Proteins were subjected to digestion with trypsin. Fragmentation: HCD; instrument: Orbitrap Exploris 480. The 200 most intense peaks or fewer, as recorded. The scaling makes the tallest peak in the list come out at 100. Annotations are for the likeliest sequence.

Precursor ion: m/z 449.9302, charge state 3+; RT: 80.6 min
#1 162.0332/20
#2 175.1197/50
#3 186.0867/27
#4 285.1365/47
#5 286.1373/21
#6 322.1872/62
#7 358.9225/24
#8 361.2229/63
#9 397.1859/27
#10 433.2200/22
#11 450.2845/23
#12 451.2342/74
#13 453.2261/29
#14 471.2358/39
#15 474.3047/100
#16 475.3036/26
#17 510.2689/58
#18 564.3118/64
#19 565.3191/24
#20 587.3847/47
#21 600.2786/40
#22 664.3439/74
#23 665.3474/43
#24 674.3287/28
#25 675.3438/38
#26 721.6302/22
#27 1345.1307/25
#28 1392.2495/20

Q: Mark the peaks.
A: y1 175.1197, int AHL 322.1872, y3 361.2229, b4 397.1859, y4 474.3047, y4 13C 475.3036, b5 510.2689, y5 587.3847, b7 664.3439, b7 13C 665.3474

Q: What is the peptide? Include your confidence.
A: STAHLPGPLLSVR, 0.99

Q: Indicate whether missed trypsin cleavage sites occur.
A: Count: 0.

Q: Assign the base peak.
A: For m/z 474.3047, the assignment is y4: the last 4 residues (LSVR), charge 1+.